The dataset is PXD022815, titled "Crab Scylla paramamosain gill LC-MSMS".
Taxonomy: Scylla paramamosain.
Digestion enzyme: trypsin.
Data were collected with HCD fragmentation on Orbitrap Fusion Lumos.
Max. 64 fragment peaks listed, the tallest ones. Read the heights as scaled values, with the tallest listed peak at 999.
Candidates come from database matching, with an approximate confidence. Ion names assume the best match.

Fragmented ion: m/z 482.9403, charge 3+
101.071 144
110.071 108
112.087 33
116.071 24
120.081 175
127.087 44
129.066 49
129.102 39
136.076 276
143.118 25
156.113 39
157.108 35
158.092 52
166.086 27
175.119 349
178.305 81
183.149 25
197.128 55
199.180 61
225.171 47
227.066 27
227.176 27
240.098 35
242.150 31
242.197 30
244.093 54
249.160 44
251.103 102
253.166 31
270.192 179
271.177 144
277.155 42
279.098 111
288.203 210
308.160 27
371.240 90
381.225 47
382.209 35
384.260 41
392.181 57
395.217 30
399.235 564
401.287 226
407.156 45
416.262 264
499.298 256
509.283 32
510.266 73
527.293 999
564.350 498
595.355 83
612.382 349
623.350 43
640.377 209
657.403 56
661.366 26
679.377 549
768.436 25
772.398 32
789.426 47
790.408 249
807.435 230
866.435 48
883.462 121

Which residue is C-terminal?
Arginine (R)

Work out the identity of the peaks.
y(1) +R at 175.119 | y(2) +I at 288.203 | y(3) +L at 401.287 | y(4) +Y at 564.350 | y(5) +D at 679.377 | y(6) +Q at 807.435 | b(2) +RL at 270.192 | b(3) +E at 399.235 | b(4) +Q at 527.293 | b(5) +L at 640.377 | b(6) +Q at 768.436 | b(7) +D at 883.462 | y(1)-18 at 157.108 | y(1)-17 at 158.092 | y(2)-17 at 271.177 | y(3)-17 at 384.260 | y(5)-18 at 661.366 | y(6)-18 at 789.426 | y(6)-17 at 790.408 | y(6)-18^2 at 395.217 | b(2)-17 at 253.166 | b(2)-17^2 at 127.087 | b(3)-18 at 381.225 | b(3)-17 at 382.209 | b(4)-18 at 509.283 | b(4)-17 at 510.266 | b(5)-17 at 623.350 | b(7)-17 at 866.435 | a(2) at 242.197 | a(3) at 371.240 | a(4) at 499.298 | a(5) at 612.382 | LI-28 internal at 199.180 | LI internal at 227.176 | QL internal at 242.150 | QD internal at 244.093 | YL-28 internal at 249.160 | DY-28 internal at 251.103 | YL internal at 277.155 | DY internal at 279.098 | DYL internal at 392.181 | QDY internal at 407.156 | imm Q at 101.071 | imm R-17 at 112.087 | imm Y at 136.076

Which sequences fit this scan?
1. RLEQLQDYLIR, probability 99%

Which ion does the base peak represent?
For m/z 527.293, the assignment is b(4): the first 4 residues (RLEQ), charge 1+.

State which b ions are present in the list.
b2, b3, b4, b5, b6 and b7.